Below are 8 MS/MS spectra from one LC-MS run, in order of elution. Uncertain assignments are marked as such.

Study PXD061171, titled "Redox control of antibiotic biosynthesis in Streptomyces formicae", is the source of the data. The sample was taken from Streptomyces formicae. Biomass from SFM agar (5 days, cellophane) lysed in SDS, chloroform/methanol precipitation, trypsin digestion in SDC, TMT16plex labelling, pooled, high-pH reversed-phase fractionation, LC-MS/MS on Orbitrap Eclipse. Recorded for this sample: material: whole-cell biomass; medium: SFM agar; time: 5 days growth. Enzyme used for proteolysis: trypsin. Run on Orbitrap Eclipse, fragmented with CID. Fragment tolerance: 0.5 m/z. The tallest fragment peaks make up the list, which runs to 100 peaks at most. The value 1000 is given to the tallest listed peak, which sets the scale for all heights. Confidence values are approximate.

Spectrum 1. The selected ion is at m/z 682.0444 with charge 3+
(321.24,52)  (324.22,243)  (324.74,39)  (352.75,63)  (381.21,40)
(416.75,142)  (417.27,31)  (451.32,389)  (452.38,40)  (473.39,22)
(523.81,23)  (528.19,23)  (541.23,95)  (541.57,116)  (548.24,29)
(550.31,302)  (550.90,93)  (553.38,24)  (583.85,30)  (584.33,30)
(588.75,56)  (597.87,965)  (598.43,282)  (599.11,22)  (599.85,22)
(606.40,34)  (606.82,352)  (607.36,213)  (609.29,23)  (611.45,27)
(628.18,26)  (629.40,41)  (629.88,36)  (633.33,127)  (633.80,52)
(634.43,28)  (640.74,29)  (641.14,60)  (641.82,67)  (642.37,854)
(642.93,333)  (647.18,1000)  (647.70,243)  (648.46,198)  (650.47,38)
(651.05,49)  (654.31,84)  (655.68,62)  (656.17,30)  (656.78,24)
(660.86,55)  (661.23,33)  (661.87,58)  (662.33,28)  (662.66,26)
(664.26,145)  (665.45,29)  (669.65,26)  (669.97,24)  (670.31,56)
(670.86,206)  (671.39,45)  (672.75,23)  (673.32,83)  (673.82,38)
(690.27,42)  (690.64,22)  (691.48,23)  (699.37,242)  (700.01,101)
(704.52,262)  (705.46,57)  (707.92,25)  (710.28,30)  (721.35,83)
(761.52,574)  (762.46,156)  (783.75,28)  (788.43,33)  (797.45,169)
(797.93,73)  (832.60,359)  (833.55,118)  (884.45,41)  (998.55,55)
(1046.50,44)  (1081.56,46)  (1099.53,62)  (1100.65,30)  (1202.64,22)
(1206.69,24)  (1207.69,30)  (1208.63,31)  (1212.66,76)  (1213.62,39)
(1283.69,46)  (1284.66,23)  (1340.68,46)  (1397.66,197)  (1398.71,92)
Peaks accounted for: y3++ (324.22), y6++ (416.75), y1+ (451.32), y1+ M+1 (452.38), y8++ (523.81), b7-H2O++ (541.57), y2+ or b7++ (550.31), b8-H2O++ (597.87), b8++ (606.82), y3-H2O+ (629.40), b9-H2O++ (633.33), b9++ (642.37), b10++ (670.86), b11++ (699.37), y4+ (704.52), y4+ M+1 (705.46), b4+ (721.35), y5+ (761.52), y5+ M+1 (762.46), b13++ (797.45), y6+ (832.60), y6+ M+1 (833.55), b5+ (884.45), b6+ (998.55), b7-H2O+ (1081.56), b7+ (1099.53), b7+ M+1 (1100.65), b8+ (1212.66), b8+ M+1 (1213.62), b9+ (1283.69), b9+ M+1 (1284.66), b10+ (1340.68), b11+ (1397.66), b11+ M+1 (1398.71)
Candidate peptides:
  [+304.2071]-DATEYNTIAGGPVK[+304.2071] (prob. 0.99)
Taxon: Streptomyces formicae

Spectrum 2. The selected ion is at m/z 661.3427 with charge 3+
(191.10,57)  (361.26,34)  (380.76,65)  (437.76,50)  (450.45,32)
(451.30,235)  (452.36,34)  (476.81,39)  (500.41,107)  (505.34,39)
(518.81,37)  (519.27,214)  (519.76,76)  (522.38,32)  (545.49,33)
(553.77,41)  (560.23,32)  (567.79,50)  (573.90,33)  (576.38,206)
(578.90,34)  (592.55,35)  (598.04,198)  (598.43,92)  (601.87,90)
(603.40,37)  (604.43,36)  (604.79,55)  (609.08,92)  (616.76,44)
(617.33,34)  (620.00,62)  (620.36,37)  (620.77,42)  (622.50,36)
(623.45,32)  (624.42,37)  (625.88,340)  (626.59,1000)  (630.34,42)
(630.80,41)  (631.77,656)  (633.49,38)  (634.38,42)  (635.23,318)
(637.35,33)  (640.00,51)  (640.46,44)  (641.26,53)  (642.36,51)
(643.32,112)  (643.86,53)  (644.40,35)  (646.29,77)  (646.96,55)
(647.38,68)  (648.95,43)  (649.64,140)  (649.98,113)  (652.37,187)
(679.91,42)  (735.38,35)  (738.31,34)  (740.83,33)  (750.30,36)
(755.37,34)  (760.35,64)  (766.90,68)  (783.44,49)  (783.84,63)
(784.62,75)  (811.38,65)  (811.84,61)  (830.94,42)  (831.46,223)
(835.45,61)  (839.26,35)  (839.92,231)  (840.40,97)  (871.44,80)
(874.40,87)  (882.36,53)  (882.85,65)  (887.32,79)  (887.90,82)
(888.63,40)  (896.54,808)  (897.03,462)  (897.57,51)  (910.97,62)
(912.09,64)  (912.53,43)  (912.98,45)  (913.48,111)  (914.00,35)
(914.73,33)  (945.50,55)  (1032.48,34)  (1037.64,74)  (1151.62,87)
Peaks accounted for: y2+ (191.10), y4+ (361.26), b2+ (519.27), y7+ (576.38), b4+ (760.35), y10+ (831.46), b14++ (839.92), b5+ (874.40), b15++ (896.54), y11+ (945.50), b6+ (1037.64), b7+ (1151.62)
Candidate peptides:
  [+304.2071]-DVQLNYNPTGSGAGITA (prob. 0.90)
Taxon: Streptomyces formicae

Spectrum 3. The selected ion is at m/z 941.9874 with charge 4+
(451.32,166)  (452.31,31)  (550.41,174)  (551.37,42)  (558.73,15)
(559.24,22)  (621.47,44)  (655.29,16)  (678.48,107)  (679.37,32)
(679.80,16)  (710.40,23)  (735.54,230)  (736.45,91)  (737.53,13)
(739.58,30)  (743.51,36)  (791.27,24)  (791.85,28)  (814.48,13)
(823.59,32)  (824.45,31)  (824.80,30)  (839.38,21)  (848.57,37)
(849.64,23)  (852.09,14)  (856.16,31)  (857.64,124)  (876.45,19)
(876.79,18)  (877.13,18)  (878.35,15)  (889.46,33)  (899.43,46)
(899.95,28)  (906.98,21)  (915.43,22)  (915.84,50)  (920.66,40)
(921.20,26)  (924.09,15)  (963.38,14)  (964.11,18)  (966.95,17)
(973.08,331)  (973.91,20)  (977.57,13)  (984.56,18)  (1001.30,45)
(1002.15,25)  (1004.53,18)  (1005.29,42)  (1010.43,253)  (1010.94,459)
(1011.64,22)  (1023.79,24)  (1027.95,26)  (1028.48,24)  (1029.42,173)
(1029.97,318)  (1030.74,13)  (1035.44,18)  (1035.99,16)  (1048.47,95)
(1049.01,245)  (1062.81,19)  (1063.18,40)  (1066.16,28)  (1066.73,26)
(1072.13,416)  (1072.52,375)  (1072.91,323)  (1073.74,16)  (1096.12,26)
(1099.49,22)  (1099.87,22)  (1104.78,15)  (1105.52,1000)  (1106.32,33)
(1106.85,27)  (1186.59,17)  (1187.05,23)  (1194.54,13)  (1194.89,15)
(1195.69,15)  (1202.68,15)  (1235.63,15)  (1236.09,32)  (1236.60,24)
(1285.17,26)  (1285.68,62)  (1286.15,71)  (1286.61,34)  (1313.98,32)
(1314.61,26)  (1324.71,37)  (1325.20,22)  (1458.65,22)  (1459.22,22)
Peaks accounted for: y1+ (451.32), y1+ M+1 (452.31), y2+ (550.41), y2+ M+1 (551.37), y3+ (621.47), y4+ (678.48), y4+ M+1 (679.37), y5+ (735.54), y5+ M+1 (736.45), y6+ (848.57), y6+ M+1 (849.64), b23+++ or y24-NH3+++ (1010.43), b24+++ (1029.42), b25+++ (1048.47), b26+++ (1072.13), b19++ (1285.17)
Candidate peptides:
  [+304.2071]-LQTAC[+57.0215]HTPYFRPYTNTDVVGC[+57.0215]ELGGAVK[+304.2071] picked at isotope +2 (prob. 0.60)
  [+304.2071]-LQTAC[+57.0215]HTPYFRPYTN[+0.9840]TDVVGC[+57.0215]ELGGAVK[+304.2071] picked at isotope +1 (prob. 0.40)
Taxon: Streptomyces formicae

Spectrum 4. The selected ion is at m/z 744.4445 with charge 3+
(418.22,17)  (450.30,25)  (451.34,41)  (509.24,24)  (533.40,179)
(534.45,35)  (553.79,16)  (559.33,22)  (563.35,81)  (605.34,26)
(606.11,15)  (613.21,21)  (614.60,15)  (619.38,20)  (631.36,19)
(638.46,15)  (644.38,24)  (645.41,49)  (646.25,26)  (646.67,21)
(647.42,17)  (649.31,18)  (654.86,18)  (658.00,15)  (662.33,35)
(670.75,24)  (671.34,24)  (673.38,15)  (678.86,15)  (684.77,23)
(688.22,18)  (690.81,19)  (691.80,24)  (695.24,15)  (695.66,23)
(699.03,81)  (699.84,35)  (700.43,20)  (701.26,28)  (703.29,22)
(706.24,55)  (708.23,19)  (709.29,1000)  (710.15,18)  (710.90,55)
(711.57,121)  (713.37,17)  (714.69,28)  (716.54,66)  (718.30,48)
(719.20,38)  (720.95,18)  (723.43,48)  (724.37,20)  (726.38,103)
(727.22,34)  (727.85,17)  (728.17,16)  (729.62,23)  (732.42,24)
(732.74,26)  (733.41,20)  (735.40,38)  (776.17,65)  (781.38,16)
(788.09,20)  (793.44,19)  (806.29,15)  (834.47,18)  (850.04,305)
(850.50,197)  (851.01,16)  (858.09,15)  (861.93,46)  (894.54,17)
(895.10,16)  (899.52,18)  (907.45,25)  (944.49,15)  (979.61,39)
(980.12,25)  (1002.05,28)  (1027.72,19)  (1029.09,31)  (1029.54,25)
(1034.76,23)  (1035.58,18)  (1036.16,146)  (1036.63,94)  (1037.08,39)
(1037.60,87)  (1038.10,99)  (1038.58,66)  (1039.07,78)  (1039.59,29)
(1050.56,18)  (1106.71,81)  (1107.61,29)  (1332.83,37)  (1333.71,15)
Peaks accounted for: b2+ (533.40), b2+ M+1 (534.45), b7++ (563.35), b11-NH3++ (709.29), y16++ (850.04), b17++ (1029.09), y11+ (1106.71), y13+ (1332.83), y13+ M+1 (1333.71)
Candidate peptides:
  [+304.2071]-LDLPRPEPGPGQLLVAVR (prob. 0.99)
Taxon: Streptomyces formicae

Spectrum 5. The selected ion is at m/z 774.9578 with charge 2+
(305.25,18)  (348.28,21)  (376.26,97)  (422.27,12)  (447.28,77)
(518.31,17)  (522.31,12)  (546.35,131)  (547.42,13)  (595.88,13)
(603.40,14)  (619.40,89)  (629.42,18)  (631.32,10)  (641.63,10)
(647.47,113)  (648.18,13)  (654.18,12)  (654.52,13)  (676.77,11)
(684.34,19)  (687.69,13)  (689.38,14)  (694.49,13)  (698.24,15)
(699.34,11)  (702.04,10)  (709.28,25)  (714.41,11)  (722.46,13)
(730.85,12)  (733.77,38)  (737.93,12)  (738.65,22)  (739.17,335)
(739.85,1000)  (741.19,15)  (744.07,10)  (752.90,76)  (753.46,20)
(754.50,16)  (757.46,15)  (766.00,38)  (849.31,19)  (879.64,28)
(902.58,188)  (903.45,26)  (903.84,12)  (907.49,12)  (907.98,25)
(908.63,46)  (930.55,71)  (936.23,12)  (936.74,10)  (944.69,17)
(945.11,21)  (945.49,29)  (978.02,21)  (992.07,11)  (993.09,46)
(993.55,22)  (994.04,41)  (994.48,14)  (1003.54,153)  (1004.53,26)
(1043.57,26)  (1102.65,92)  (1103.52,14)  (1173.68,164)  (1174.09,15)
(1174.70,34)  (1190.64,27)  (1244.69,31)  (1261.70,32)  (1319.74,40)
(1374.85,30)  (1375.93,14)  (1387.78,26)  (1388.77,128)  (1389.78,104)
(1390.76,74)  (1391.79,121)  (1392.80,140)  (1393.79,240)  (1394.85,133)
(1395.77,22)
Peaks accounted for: a1+ (348.28), b1+ (376.26), b2+ (447.28), b3+ (546.35), b3+ M+1 (547.42), y5+ (619.40), b4+ (647.47), precursor-H2O++ (766.00), y8+ (902.58), y8+ M+1 (903.45), b7+ (930.55), y9+ (1003.54), y9+ M+1 (1004.53), b8+ (1043.57), y10+ (1102.65), y10+ M+1 (1103.52), y11+ (1173.68), b9+ (1190.64), b10-NH3+ (1244.69), b10+ (1261.70), b11+ (1374.85), b11+ M+1 (1375.93)
Candidate peptides:
  [+304.2071]-AAVTPGELFALR (prob. 0.99)
Taxon: Streptomyces formicae

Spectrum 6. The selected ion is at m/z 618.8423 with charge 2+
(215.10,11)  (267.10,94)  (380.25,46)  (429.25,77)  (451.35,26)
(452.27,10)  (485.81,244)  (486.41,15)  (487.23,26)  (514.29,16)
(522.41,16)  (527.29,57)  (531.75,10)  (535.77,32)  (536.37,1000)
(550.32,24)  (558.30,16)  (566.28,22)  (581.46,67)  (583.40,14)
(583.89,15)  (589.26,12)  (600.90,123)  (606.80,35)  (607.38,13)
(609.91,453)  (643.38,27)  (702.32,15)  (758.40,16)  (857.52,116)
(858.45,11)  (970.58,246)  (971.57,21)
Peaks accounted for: y2+ (267.10), y3+ (380.25), precursor-H2O++ (609.91), b4+ (643.38), b5+ (758.40), b6+ (857.52), b6+ M+1 (858.45), b7+ (970.58), b7+ M+1 (971.57)
Candidate peptides:
  [+304.2071]-SGPPDVLTF (prob. 0.99)
Taxon: Streptomyces formicae

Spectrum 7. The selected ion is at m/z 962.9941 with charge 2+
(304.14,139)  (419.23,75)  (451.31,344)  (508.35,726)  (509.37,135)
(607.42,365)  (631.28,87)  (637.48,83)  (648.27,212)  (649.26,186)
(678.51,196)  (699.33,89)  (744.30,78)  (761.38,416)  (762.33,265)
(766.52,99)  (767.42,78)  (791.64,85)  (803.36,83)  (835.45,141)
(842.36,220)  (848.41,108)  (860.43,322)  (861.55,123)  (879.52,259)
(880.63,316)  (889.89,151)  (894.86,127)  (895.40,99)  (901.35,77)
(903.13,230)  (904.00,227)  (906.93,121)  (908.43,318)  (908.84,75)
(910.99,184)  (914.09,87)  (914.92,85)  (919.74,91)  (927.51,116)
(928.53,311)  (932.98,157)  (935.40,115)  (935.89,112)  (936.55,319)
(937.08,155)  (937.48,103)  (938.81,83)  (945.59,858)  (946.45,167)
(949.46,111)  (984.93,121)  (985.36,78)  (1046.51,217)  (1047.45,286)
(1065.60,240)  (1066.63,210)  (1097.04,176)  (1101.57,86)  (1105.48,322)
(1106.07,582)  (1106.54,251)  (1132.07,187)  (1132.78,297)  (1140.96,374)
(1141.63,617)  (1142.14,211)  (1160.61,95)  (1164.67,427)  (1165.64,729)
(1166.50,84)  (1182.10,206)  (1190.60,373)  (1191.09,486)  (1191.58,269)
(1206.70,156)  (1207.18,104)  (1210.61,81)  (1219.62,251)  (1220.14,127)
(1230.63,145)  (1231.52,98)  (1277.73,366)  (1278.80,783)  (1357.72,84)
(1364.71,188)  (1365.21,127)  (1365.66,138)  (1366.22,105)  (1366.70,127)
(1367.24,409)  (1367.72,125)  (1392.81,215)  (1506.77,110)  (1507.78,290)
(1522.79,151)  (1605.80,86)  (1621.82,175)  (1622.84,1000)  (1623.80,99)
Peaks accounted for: y3+ (304.14), y4+ (419.23), y6-NH3+ (631.28), a3+ (637.48), y6+ (648.27), y7-NH3+ (744.30), y7+ (761.38), y7+ M+1 (762.33), b4+ (766.52), y8-H2O+ (842.36), y8+ (860.43), b5+ (879.52), b6+ (936.55), y10+ (1046.51), b7+ (1065.60), b8+ (1164.67), b9+ (1277.73), b11+ (1506.77), b12+ (1621.82)
Candidate peptides:
  [+304.2071]-VFNTLGEVLNDDPST (prob. 0.99)
Taxon: Streptomyces formicae

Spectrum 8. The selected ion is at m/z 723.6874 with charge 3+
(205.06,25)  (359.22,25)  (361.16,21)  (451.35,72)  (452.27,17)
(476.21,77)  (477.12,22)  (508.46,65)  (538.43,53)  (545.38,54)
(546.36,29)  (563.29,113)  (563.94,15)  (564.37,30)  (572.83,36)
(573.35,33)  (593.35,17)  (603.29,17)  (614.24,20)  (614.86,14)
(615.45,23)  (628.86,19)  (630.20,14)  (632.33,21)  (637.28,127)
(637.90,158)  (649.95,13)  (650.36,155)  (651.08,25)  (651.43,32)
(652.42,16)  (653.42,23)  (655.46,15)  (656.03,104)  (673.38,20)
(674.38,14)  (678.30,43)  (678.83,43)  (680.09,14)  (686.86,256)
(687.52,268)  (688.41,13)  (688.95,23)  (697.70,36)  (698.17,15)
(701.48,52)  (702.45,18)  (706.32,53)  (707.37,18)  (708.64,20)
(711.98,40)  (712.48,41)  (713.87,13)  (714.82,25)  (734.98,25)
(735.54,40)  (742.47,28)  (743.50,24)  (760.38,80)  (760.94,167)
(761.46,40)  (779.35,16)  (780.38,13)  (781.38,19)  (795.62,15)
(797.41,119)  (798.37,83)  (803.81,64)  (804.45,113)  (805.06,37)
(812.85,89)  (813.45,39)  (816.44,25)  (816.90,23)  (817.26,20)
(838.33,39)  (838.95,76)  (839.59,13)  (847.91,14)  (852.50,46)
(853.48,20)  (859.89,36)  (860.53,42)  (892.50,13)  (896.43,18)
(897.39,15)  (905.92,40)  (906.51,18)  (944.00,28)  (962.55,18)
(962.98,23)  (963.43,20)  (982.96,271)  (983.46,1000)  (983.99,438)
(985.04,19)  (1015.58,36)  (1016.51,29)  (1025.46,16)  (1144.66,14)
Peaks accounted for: y1+ (205.06), y2+ (361.16), y3+ (476.21), y3+ M+1 (477.12), y4+ (563.29), y5-H2O+ (632.33), b8++ (637.28), y5+ (650.36), b9++ (686.86), y6+ (797.41), b5+ (852.50), b5+ M+1 (853.48), b14++ (983.46), b6+ (1015.58), b6+ M+1 (1016.51)
Candidate peptides:
  [+304.2071]-LAYEAYEEVFSSDRW (prob. 0.90)
Taxon: Streptomyces formicae